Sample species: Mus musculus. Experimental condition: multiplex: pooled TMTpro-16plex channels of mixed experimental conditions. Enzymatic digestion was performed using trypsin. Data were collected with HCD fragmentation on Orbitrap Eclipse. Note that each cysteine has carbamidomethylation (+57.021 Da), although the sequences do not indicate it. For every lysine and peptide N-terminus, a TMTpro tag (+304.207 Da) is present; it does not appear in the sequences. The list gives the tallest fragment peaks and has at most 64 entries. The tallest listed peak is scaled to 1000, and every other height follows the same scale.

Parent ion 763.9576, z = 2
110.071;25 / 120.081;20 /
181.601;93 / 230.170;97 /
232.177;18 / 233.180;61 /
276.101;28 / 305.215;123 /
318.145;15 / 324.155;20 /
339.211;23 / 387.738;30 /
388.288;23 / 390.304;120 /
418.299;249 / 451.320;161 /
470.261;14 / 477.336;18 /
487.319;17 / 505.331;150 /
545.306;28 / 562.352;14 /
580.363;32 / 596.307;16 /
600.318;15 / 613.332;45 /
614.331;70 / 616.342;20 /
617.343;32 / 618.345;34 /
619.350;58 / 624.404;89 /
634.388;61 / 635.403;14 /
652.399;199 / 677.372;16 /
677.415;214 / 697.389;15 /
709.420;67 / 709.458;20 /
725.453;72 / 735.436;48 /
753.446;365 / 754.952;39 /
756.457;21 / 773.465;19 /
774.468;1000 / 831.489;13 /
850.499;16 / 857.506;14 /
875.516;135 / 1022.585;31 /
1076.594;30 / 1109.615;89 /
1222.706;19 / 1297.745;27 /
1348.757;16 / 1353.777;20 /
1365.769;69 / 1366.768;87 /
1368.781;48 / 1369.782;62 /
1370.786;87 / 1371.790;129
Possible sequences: {"LSFTPPEK": "almost certain"}
Formula: C59[13C]14H117N11[15N]4O19
Calculated monoisotopic mass: 1525.9001 Da
Error: +0.3 ppm
Bond coverage: 7 of 7
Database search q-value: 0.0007
Protein: Serine/threonine-protein kinase PAK 2 (Pak2, Q8CIN4)
Precursor neutral mass: 1525.901 Da
Order taken from the database: none
Annotated peaks: 120.081 immonium F, 305.215 tag ion, 324.155 PPE internal, 387.738 y_4^2, 390.304 a_1, 418.299 b_1, 451.320 y_1, 477.336 a_2, 487.319 b_2-H2O, 505.331 b_2, 562.352 y_2-H2O, 580.363 y_2, 624.404 a_3, 634.388 b_3-H2O, 652.399 b_3, 677.415 y_3, 725.453 a_4, 735.436 b_4-H2O, 753.446 b_4, 754.952 parent-H2O^2, 756.457 y_4-H2O, 774.468 y_4, 850.499 b_5, 857.506 y_5-H2O, 875.516 y_5, 1022.585 y_6, 1076.594 b_7, 1109.615 y_7